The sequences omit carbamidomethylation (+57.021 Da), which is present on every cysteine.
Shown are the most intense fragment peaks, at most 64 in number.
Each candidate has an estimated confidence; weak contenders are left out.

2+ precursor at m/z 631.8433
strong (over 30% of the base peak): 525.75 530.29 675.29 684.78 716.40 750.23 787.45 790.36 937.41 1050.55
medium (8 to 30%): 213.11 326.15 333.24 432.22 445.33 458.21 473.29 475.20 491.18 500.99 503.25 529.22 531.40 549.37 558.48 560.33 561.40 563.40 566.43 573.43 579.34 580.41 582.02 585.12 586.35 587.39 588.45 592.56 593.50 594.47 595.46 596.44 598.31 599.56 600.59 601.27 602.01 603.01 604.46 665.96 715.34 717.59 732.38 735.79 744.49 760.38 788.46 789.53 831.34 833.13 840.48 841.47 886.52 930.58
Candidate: VLLFN(deam)DGAVTGR
Confidence: 0.99
Elemental formula: C56H91N15O18
Theoretical neutral mass: 1261.6667 Da
Precursor error: +4.3 ppm
Neutral mass: 1261.672 Da
Identified fragments: 213.11 is b2+, 326.15 is b3+, 333.24 is y3+, 432.22 is y4+, 445.33 is a4+, 473.29 is b4+, 503.25 is y5+, 525.75 is y10++, 560.33 is y6+, 588.45 is b5+, 675.29 is y7+, 732.38 is a7+, 760.38 is b7+, 790.36 is y8+, 831.34 is b8+, 930.58 is b9+, 937.41 is y9+, 1050.55 is y10+

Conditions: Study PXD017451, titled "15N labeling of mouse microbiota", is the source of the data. Sample details: organism: Mus musculus gut microbiota; material: stool; treatment: 15N-labelled diet; mixture: labelled sample plus unlabelled day 0 reference. Protease for the digest: trypsin. For these measurements the instrument was LTQ Orbitrap Elite and fragmentation was done by CID. Fragments were measured at unit resolution, so match them within 0.5 m/z.